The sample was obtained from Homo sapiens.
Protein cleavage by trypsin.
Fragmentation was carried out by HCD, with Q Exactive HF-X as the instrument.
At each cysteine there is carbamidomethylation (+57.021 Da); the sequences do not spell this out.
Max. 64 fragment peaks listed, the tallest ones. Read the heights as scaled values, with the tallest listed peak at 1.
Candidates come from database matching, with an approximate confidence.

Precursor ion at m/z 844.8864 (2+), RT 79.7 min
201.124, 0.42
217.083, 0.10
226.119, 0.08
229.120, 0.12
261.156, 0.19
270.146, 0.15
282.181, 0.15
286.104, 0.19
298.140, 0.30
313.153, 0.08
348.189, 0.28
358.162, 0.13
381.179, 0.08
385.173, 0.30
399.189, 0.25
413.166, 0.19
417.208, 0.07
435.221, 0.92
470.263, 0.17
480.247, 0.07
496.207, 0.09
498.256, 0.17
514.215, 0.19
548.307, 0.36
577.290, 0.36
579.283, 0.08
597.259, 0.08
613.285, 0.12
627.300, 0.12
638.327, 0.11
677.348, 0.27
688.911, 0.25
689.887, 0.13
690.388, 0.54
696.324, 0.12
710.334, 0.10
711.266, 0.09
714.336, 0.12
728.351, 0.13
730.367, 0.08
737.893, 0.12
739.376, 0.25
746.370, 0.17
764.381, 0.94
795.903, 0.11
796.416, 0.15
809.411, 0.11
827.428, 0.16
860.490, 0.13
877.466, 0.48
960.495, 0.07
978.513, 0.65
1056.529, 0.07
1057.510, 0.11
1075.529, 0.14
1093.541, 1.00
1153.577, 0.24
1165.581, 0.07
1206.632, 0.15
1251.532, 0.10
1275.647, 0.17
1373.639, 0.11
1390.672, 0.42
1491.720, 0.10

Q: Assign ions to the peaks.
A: y2 +NK at 261.16; y3 +S at 348.19; y4 +S at 435.22; y5 +I at 548.31; y6 +E at 677.35; y7 +S at 764.38; y8 +L at 877.47; y9 +T at 978.51; y10 +D at 1093.54; y11 +L at 1206.63; b2 +VT at 201.12; b6 at 711.27; y4-H2O at 417.21; y7-H2O at 746.37; y9-H2O at 960.50; y10-H2O at 1075.53; y12-H3PO4 at 1275.65; y12-H3PO4++ at 638.33; y13-H3PO4 at 1390.67; y14-H3PO4 at 1491.72; b3-H2O at 298.14; b4-H3PO4 at 385.17; b5-H3PO4 at 498.26; b6-H3PO4 at 613.29; b7-H3PO4 at 714.34; p-H3PO4++ at 795.90; internal TD at 217.08; internal LD at 229.12

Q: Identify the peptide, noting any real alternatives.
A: {"VTDS[+79.9663]LDTLSEISSNK": "near certain, 99%"}

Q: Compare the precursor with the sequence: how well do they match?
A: The calculated m/z comes out at 844.8849, for an error of +1.7 ppm.

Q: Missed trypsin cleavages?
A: No.